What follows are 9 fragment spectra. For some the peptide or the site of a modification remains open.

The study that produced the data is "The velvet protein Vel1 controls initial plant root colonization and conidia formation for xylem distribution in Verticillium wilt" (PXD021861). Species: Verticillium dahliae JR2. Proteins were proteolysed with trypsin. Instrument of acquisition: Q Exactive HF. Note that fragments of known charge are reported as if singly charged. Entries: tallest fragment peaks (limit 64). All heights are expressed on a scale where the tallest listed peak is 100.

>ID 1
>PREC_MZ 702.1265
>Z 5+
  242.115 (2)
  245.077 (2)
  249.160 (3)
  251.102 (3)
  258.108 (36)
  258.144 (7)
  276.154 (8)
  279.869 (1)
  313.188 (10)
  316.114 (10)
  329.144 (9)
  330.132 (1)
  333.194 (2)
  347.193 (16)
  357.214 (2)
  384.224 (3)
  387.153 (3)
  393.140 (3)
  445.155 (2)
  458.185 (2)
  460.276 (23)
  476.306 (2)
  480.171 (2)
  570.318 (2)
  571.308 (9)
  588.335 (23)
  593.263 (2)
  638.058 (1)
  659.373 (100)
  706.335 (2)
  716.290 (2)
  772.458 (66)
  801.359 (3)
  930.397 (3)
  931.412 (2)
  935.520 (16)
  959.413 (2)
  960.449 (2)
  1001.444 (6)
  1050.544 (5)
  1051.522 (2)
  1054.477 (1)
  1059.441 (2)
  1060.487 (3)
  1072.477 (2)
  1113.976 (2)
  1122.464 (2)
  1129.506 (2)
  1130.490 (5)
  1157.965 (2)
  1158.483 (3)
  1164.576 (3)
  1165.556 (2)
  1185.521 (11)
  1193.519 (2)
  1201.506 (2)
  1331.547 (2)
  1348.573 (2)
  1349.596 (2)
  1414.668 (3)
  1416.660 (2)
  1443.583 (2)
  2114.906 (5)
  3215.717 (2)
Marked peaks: y2 +EK 276.154, y3 +A 347.193, y4 +L 460.276, y5 +Q 588.335, y6 +A 659.373, y7 +L 772.458, y8 +Y 935.520, y9 +D 1050.544, y10 +N 1164.576, y12 +SY 1414.668, b3 +DAA 258.108, b4 +A 329.144, b5 +E 458.185, b11 1129.506, y2-H2O 258.144, y5-H2O 570.318, y5-NH3 571.308, y18-H2O++ 1051.522, int(ED) 245.077, int(SY) 251.102, int(LAQ) 313.188, int(AED) 316.114, int(AEE) 330.132, int(EKV) 357.214, int(AQLA) 384.224, int(AAED) 387.153, int(YND) 393.140, int(EDAE) 445.155, int(SYND) 480.171
Sequences that fit:
- DAAAEDAEEKVEEPEDKHVSYNDYLAQLAEK | 0.90
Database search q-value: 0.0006
Neutral mass: 3505.596 Da

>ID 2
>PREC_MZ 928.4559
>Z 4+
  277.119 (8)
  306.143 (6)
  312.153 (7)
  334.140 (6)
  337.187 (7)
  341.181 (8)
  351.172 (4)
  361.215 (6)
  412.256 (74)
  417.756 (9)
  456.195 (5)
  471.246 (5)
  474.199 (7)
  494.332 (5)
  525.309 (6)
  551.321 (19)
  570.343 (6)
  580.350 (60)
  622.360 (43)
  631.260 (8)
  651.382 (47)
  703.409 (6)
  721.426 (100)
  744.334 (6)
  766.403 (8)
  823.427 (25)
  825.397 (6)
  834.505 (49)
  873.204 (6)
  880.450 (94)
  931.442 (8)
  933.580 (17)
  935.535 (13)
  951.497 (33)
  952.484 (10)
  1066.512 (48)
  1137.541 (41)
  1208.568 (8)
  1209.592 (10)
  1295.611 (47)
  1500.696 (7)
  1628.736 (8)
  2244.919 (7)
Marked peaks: y4 412.256, y6 +PA 580.350, y7 +A 651.382, y8 +D 766.403, y9 +G 823.427, y10 +G 880.450, y11 +A 951.497, y12 +D 1066.512, y13 +A 1137.541, y14 +A 1208.568, y15 +S 1295.611, y18 +EGF 1628.736, b3 +DVP 312.153, b10 935.535, int(FE) 277.119, int(SAF) 306.143, int(FEG) 334.140, int(APAP) 337.187, int(PVGS) 341.181, int(LVEE) 471.246, int(PIAVL) 494.332, int(PVGSPI) 551.321
Sequences that fit:
- DVPVGSPIAVLVEEGTDVSAFEGFSAADAGGDAPAPAPK | 0.90
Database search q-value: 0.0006
Neutral mass: 3709.794 Da

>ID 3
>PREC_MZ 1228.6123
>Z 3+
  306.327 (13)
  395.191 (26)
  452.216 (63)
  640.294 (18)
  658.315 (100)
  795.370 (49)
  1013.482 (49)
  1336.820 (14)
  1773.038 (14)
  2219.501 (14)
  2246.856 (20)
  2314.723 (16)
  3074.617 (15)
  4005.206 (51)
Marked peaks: y7 795.370, b7 658.315, b11 1013.482, b4-H2O 395.191, b5-H2O 452.216, b7-H2O 640.294
Sequences that fit:
- [-17.0265]-QVTTGSTLGNAIGNITSLLNATSFNSTEIHPEGEAR | 0.60
Neutral mass: 3682.815 Da

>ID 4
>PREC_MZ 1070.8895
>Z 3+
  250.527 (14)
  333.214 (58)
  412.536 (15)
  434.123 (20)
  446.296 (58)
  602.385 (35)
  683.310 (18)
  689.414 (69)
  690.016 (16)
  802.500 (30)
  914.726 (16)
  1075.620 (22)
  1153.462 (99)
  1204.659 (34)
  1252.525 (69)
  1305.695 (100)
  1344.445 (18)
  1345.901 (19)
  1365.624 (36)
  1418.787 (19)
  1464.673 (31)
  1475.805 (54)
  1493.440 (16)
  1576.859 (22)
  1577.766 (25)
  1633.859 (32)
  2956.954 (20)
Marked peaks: y3 +SVK 333.214, y4 +L 446.296, y6 +GV 602.385, y7 +S 689.414, y8 +L 802.500, y10 +C[+57.0215]I 1075.620, y11 +E 1204.659, y12 +T 1305.695, y13 +L 1418.787, y14 +G 1475.805, y15 +T 1576.859, y16 +G 1633.859, b3 +[+42.0106]-M[+15.9949]DE 434.123, b9 1153.462, b10 +V 1252.525, b11 +I 1365.624, b11++ 683.310, b12 +V 1464.673, b13 +L 1577.766
Sequences that fit:
- [+42.0106]-M[+15.9949]DEIAKEYDVIVLGTGLTEC[+57.0215]ILSGVLSVK | 0.98
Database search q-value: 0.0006
Neutral mass: 3209.647 Da

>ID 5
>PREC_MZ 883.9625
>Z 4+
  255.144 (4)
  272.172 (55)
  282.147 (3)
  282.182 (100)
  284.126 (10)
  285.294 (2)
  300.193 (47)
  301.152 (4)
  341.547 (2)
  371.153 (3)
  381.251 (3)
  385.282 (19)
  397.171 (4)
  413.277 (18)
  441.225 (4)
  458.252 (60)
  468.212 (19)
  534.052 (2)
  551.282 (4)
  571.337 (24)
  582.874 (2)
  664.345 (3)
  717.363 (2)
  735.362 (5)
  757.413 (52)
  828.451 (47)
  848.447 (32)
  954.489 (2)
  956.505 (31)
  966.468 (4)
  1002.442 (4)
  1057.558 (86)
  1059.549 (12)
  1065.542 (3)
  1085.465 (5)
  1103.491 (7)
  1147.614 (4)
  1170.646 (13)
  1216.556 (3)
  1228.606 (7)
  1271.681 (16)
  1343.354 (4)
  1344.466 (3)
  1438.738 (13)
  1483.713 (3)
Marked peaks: y2 +PR 272.172, y3 +W 458.252, y4 +L 571.337, y5 +W 757.413, y6 +A 828.451, y7 +Q 956.505, y8 +T 1057.558, y9 +I 1170.646, y10 +T 1271.681, b3 +LSV 300.193, b4 +I 413.277, y2-NH3 255.144, y3-NH3 441.225, b3-H2O 282.182, a4 385.282, int(PSP) 282.147, int(PDA) 284.126, int(TQA) 301.152, int(SPDA) 371.153, int(PVAL) 381.251, int(PSPD) 397.171, int(PSPDA) 468.212, int(PDAPVA) 551.282
Sequences that fit:
- LSVIPSPDAPVALPTKEEDSSQTITQAWLWPR | 0.90
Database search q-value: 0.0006
Neutral mass: 3531.821 Da

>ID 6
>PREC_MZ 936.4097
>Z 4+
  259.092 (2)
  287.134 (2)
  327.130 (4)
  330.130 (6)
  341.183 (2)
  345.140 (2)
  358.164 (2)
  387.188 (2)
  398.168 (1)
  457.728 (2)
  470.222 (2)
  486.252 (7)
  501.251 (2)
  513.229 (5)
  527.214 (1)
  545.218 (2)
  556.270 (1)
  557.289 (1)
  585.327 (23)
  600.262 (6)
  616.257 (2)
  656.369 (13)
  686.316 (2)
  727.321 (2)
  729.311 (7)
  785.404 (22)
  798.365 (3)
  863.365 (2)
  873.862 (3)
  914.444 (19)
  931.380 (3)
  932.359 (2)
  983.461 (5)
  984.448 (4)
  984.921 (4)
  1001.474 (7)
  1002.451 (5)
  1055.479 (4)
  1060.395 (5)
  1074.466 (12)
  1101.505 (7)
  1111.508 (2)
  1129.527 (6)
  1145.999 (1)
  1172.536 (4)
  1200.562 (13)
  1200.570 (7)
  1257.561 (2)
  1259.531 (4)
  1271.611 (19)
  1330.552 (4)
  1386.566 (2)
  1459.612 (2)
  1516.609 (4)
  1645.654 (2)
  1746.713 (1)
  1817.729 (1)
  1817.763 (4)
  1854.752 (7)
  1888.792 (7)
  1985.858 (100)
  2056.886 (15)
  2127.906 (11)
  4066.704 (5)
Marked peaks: nothing assigned
Sequences that fit: unknown
Neutral mass: 3741.610 Da

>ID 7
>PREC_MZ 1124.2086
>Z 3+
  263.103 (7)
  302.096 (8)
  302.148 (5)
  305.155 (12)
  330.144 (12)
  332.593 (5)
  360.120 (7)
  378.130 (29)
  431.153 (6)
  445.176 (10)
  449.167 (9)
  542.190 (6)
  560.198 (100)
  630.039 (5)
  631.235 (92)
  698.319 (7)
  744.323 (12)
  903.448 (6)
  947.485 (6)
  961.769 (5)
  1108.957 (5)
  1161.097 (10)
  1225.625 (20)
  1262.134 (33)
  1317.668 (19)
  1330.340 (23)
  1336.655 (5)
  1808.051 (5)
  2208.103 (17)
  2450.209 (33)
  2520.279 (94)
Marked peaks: nothing assigned
Sequences that fit: none found
Neutral mass: 3369.604 Da

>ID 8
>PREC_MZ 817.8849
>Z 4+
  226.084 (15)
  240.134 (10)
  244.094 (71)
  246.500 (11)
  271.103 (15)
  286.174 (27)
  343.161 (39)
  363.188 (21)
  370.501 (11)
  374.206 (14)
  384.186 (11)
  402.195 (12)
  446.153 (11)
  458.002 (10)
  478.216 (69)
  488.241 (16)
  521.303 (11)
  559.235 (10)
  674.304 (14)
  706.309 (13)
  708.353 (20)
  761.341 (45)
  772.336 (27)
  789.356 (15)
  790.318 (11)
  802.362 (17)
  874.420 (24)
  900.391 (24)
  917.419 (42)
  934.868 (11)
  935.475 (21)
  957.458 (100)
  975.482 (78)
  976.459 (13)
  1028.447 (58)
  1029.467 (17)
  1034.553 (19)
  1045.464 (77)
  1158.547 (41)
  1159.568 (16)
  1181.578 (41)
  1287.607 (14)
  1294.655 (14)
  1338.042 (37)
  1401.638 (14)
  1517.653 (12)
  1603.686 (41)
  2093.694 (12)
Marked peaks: nothing assigned
Sequences that fit: no reliable match
Neutral mass: 3267.510 Da

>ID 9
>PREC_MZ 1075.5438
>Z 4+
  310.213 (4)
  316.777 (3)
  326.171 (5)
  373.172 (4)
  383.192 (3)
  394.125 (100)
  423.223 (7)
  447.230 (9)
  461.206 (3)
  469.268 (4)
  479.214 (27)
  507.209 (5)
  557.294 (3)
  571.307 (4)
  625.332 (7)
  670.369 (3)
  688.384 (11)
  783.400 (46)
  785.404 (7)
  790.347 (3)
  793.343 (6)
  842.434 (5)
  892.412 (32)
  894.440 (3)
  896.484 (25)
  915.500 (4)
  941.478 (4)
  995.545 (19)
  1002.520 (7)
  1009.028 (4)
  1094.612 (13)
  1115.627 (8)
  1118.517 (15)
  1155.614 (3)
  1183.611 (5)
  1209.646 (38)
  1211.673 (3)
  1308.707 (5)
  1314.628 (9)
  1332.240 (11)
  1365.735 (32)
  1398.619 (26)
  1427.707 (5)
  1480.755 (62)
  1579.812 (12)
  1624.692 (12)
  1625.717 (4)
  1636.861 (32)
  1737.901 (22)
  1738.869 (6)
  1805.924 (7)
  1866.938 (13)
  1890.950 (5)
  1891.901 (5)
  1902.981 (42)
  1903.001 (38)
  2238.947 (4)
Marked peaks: y3 +HYK 447.230, y6 +GLA 688.384, y8 +NI 915.500, y9 +S 1002.520, y10 +I 1115.627, y16 1805.924, y17 +P 1903.001, y18++ +N 1009.028, y21++ +TFT 1183.611, b3 +YDD 394.125, b4 +I 507.209, b13 1398.619, b15 +PE 1624.692, y11-NH3 1211.673, a4 479.214, int(IPV) 310.213, int(DIP) 326.171, int(VPEP) 423.223
Sequences that fit:
- YDDIPVEASGHDVPEPVLTFTNPPLDDHLISNIGLAHYK | 0.90
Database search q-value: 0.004
Neutral mass: 4298.146 Da